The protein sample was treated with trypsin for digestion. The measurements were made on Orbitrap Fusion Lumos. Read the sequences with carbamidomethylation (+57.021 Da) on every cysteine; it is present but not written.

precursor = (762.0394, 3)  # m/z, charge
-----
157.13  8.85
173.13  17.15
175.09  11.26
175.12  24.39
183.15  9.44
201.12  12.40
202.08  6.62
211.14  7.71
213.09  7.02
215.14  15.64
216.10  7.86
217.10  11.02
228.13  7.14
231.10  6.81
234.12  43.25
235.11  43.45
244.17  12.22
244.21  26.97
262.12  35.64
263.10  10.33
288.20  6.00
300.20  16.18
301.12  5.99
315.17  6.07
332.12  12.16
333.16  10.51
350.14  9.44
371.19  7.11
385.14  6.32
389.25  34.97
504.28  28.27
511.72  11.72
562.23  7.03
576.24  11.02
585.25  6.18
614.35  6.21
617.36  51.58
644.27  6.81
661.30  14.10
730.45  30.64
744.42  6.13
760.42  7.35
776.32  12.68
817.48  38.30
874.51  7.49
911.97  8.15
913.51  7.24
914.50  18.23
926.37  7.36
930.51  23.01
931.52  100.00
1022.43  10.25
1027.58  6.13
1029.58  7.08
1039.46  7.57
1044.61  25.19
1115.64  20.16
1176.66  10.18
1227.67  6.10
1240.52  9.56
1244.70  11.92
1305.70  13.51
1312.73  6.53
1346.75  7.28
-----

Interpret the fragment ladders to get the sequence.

From precursor m/z 762.0394 and charge 3+, the neutral mass comes to 2283.096 Da.

Here is the y series, read from the C-terminus and starting from water plus a proton (19.018):
y1 175.12: +156.10 = R
y2 288.20: +113.08 = L/I
y3 389.25: +101.05 = T
y4 504.28: +115.03 = D
y5 617.36: +113.08 = L/I
y6 730.45: +113.09 = L/I
y7 817.48: +87.03 = S
y8 931.52: +114.04 = N
y9 1044.61: +113.09 = L/I
y10 1115.64: +71.03 = A
y11 1244.70: +129.06 = E
Gap from the last y ion to MH+: 1039.40 = a stretch of undetermined residues

Take a proton (1.007) as the start and read the b series from the N-terminus:
b2 262.12: +261.11 = maybe F + N; order not shown
b3 333.16: +71.04 = A
b5 562.23: +229.07 = maybe D + N; order not shown
b6 661.30: +99.07 = V
b7 776.32: +115.02 = D
b ion 1240.52: +464.20 = a stretch of undetermined residues

Given the precursor mass, the b ion at 776.32 and the y ion at 1244.70 break bonds that are 264.09 apart: a stretch of undetermined residues

Putting the steps together: (261.11 Da)A(229.07 Da)VD(264.09 Da)EALNSLLDTLR. This is not a full sequence. I and L are not distinguished.

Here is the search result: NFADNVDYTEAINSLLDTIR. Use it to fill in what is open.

NF accounts for the 261.11 gap (calc. 261.111).
DN accounts for the 229.07 gap (calc. 229.070).
YT accounts for the 264.09 gap (calc. 264.111).
Its calculated mass is 2283.102 Da, and the precursor gives 2283.096.

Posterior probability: 99%
Peaks accounted for:
y_1 175.12
y_2 288.20
y_3 389.25
y_4 504.28
y_5 617.36
y_6 730.45
y_7 817.48
y_8 931.52
y_9 1044.61
y_10 1115.64
y_11 1244.70
b_2 262.12
b_3 333.16
b_5 562.23
b_6 661.30
b_7 776.32
b_11 1240.52
y_8-H2O 913.51
y_8-NH3 914.50
y_9-NH3 1027.58
y_11-NH3 1227.67
b_6-NH3 644.27
b_9-H2O 1022.43
a_2 234.12
internal SL-CO 173.13
internal SL 201.12
internal NS 202.08
internal TE-H2O 213.09
internal TI 215.14
internal IN 228.13
internal TE 231.10
internal ADN 301.12
internal INS 315.17
Further peaks fit a co-eluting peptide: DFSLDDATIEFVGHTIALYR, charge 3, m/z 761.71; its peaks: b_2 263.10, b_3 350.14, y_8 930.51, y_9 1029.58, y_10 1176.66, y_11 1305.70